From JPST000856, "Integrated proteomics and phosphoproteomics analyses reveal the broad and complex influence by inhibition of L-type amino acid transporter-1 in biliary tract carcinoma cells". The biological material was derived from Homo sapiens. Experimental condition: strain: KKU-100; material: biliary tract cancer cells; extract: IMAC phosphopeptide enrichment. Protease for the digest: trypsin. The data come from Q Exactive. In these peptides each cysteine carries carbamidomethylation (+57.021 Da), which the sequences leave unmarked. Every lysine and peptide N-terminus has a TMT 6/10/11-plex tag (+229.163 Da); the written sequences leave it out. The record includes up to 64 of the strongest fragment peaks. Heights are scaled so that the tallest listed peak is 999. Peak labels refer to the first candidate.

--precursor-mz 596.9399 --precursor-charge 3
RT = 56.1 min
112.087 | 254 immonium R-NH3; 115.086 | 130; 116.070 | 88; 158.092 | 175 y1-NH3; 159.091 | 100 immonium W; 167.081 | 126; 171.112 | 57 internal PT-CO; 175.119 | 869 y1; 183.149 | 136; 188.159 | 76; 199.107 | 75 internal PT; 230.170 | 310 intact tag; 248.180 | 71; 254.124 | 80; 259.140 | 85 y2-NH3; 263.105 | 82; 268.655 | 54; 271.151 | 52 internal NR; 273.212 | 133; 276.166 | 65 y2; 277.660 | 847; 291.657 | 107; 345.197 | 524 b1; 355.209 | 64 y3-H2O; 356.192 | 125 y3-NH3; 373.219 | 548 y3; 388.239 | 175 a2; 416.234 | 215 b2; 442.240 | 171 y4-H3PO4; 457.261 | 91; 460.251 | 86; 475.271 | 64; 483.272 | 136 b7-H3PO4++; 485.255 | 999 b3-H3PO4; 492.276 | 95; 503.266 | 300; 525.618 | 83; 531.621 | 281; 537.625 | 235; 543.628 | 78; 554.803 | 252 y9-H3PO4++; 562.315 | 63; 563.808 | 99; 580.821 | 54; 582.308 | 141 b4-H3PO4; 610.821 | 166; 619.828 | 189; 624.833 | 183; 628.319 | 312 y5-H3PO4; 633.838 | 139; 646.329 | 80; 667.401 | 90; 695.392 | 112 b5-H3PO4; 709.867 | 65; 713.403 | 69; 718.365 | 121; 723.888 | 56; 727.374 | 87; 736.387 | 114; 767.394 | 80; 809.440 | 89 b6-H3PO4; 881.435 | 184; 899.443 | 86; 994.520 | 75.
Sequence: DAS[Phospho]PINRWS[Phospho]PTR (very strong)
Theoretical neutral mass: 1787.7960 Da | Mass error: +1.0 ppm | Explained intensity: 53% | Backbone bonds with an ion: 5 of 11 | From protein: Serine/threonine-protein kinase PRP4 homolog (PRP4K, Q13523) | Location: 429-440 | Observed mass: 1787.798 Da